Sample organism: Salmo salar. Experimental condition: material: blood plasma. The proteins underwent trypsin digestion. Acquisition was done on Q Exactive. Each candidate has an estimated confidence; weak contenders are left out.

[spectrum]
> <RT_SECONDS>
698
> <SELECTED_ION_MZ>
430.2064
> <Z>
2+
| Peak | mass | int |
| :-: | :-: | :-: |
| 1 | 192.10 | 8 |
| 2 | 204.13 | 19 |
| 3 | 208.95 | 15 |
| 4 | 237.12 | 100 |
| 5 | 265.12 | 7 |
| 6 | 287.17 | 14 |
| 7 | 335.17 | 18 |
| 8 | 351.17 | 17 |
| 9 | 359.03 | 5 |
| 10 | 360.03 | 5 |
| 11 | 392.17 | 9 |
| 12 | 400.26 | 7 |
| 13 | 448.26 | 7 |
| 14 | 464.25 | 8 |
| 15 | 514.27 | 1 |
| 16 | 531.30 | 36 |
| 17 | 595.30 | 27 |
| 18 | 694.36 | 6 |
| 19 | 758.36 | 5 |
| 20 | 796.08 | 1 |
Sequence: TYM(ox)IMGK
ID confidence: about even, 50%
Other candidates: TYMIM(ox)GK (about even, 50%)
Observed mass: 858.398 Da
Assigned peaks, taking the likeliest candidate: 204.13 y2 | 237.12 a2 | 265.12 b2 | 335.17 y3 | 392.17 internal M(ox)IM | 448.26 y4 | 531.30 y5-CH4SO | 595.30 y5 | 694.36 y6-CH4SO | 758.36 y6